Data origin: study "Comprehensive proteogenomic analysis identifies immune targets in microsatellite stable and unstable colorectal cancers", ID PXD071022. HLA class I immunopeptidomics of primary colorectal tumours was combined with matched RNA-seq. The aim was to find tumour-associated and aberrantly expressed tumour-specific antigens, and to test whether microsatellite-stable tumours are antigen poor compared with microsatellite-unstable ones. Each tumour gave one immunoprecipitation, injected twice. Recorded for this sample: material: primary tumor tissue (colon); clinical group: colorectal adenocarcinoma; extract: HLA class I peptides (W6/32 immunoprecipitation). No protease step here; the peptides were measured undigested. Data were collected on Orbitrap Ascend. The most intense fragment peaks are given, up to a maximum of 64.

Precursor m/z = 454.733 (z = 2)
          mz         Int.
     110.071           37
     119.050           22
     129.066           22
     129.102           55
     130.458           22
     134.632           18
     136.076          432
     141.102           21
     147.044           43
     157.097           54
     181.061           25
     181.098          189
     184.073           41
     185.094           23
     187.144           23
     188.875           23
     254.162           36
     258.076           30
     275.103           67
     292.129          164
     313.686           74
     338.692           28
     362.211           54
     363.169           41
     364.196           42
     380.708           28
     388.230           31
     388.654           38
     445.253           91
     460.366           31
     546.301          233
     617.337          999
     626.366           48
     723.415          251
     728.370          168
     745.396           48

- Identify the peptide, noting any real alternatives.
  YQATGGRGV (firm)

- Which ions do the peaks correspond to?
  - y4, 388.230
- y5, 445.253
- y6, 546.301
- y7, 617.337
- y8, 745.396
- b2, 292.129
- b3, 363.169
- y2-H2O, 157.097
- y8-NH3, 728.370
- y8-H2O 2+, 364.196
- b2-NH3, 275.103
- imm(Y), 136.076

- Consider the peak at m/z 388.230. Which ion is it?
  The ion y4 gives the peak at m/z 388.230; it corresponds to the last 4 residues (GRGV), charge 1+.

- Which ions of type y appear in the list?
  y4, y5, y6, y7 and y8.

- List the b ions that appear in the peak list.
  b2 and b3.